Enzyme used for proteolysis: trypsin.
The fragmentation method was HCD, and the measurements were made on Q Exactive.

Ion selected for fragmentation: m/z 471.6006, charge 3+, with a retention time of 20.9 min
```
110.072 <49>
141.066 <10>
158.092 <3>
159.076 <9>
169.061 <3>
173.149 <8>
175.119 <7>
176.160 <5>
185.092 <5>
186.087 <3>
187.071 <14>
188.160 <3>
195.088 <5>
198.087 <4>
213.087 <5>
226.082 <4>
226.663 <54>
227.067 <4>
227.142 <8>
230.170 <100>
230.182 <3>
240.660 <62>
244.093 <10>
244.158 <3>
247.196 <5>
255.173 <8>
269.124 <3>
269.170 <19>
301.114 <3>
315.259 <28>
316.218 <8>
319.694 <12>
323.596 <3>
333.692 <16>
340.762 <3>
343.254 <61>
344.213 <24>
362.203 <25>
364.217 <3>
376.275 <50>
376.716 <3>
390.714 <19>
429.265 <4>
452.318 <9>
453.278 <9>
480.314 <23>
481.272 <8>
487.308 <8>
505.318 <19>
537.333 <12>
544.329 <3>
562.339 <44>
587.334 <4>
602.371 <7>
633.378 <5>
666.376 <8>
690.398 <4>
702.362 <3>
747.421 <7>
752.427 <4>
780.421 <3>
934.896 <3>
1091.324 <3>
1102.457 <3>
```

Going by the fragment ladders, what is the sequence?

Precursor neutral mass is 1411.780 Da (m/z 471.6006, charge state 3+).

y series, reading in from the C-terminus, initial value water plus a proton (19.018):
y1 376.275: +357.257 = K(+229.16)
y2 505.318: +129.043 = E
y3 562.339: +57.021 = G
y4 633.378: +71.039 = A
y5 690.398: +57.020 = G
y6 747.421: +57.023 = G
Last y -> MH+ (whole peptide): 665.37 = a stretch of undetermined residues

Starting from a proton (1.007), the b series reads from the N-terminus:
b1 343.254: +342.247 = L/I with the terminal +229.16
b2 480.314: +137.060 = H
b3 537.333: +57.019 = G
b4 666.376: +129.043 = E
b ion 780.421: +114.045 = tentatively N, or G + G

So the match is [TMT6plex]-IHGEGGAGEK[TMT6plex], and its mass works out to 1411.783 Da. The masses do not tell L from I, so that choice is not read from the ladders.

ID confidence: very high
What each peak is:
110.072	imm. H
159.076	int. GE-CO
169.061	int. GE-H2O
186.087	int. GGA
187.071	int. GE
195.088	int. HG
226.082	int. GEG-H2O
230.170	cleaved tag
240.660	b2²⁺
244.093	int. GEG
244.158	y2-H2O²⁺
269.170	b3²⁺
301.114	int. GEGG
315.259	a1
333.692	b4²⁺
343.254	b1
362.203	b5²⁺
376.275	y1
390.714	b6²⁺
452.318	a2
480.314	b2
487.308	y2-H2O
505.318	y2
537.333	b3
544.329	y3-H2O
562.339	y3
633.378	y4
666.376	b4
690.398	y5
747.421	y6
752.427	a6
780.421	b6